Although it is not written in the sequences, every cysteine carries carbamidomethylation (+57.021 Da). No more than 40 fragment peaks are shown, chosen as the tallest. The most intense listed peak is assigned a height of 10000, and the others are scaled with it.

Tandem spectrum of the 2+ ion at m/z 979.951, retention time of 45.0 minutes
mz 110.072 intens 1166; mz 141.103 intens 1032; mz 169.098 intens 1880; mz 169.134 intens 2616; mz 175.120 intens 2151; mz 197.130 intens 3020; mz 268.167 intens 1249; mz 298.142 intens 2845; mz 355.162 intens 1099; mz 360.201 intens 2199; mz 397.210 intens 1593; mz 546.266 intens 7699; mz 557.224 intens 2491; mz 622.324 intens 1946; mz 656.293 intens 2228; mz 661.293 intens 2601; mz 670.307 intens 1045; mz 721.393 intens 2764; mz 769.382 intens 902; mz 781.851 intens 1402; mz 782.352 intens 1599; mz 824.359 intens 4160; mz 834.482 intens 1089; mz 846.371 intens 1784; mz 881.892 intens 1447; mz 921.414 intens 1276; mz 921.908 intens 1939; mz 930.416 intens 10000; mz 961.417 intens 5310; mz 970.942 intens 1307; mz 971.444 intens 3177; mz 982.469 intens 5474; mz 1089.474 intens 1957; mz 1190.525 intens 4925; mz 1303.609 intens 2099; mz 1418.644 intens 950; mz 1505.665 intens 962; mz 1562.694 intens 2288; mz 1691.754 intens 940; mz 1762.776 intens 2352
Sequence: VPAEGSDITQHYDGEANR (secure)
Modified residues: none; Chemical formula: C81H123N25O32; Explained intensity: 87%; Bonds covered: 15 of 17; Organism: Candida albicans; Stretches of unproven order: G14-E15, A16-N17
Ion assignments: 175.12 y(1), 360.20 y(3), 546.27 y(5), 661.29 y(6), 824.36 y(7), 961.42 y(8), 1089.47 y(9), 1190.53 y(10), 1303.61 y(11), 1418.64 y(12), 1505.67 y(13), 1562.69 y(14), 781.85 y(14)^2, 846.37 y(15)^2, 1762.78 y(16), 881.89 y(16)^2, 930.42 y(17)^2, 197.13 b(2), 268.17 b(3), 397.21 b(4), 656.29 b(7), 769.38 b(8), 921.41 y(17)-H2O^2, 921.91 y(17)-NH3^2, 169.13 a(2), 970.94 parent-H2O^2, 971.44 parent-NH3^2, 141.10 int. PA-CO, 169.10 int. PA, 298.14 int. PAE, 355.16 int. PAEG, 557.22 int. PAEGSD, 110.07 H immonium, 782.35 y(14)^2 isotope

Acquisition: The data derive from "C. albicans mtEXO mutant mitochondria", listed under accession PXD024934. The sample analysed here came from Candida albicans. The study examines how loss of the main mitochondrial RNA-degrading complex (mtEXO) changes the mitochondrial proteome of Candida albicans. Proteins from mitochondria isolated from mutant and control strains were compared by LC-MS/MS. Sample conditions: material: isolated mitochondria; extract: FASP trypsin digest. Digestion was done with trypsin. For these measurements the instrument was LTQ Orbitrap Elite and fragmentation was done by HCD.